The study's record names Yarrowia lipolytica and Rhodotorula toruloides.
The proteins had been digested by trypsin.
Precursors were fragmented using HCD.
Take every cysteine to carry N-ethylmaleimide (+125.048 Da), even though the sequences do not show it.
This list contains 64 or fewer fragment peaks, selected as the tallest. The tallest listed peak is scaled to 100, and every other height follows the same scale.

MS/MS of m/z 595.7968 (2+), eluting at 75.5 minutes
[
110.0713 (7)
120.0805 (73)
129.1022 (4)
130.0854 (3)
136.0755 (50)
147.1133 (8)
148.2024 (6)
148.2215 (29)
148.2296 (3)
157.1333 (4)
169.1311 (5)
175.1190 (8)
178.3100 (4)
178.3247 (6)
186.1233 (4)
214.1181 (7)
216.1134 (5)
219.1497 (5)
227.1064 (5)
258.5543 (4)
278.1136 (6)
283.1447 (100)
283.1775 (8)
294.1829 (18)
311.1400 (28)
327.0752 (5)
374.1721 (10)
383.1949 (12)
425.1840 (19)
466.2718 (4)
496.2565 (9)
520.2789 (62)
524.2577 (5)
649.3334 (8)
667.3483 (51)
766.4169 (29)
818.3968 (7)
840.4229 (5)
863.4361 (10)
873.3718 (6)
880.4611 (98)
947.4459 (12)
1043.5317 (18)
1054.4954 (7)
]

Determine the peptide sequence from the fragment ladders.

A precursor at m/z 595.7968 with charge 2+ means a neutral mass of 1189.579 Da.

Reading from the C-terminal end, the y series starts at water plus a proton (19.018):
y1 147.1133: +128.0955 = K
y2 294.1829: +147.0696 = F
y4 520.2789: +226.0960 = a gap that may be E + P (this step gives no order)
y5 667.3483: +147.0694 = F
y6 766.4169: +99.0686 = V
y7 880.4611: +114.0442 = N
y8 1043.5317: +163.0706 = Y
Difference between MH+ and the last y ion: 147.05 = F

b series (read from the N-terminus; start 1.007, a proton):
b2 311.1400: +310.1327 = a gap that may be F + Y (this step gives no order)
b3 425.1840: +114.0440 = N
b4 524.2577: +99.0737 = V

So far the sequence reads FYNVF[226.0960]FK, with masses in place of the unread parts.

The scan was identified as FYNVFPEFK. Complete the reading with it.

PE weighs 226.095, for the gap of 226.0960.
Peptide mass: 1189.581 Da (calculated).

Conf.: 99%
Marked peaks: 283.1447: a2, 880.4611: y7, 120.0805: F immonium, 520.2789: y4, 667.3483: y5, 136.0755: Y immonium, 766.4169: y6, 311.1400: b2, 425.1840: b3, 294.1829: y2, 1043.5317: y8, 374.1721: FPE internal, 863.4361: y7-NH3, 496.2565: a4, 147.1133: y1, 649.3334: y5-H2O, 214.1181: NV internal, 278.1136: YN internal, 524.2577: b4, 186.1233: NV-CO internal, 129.1022: y1-H2O, 130.0854: y1-NH3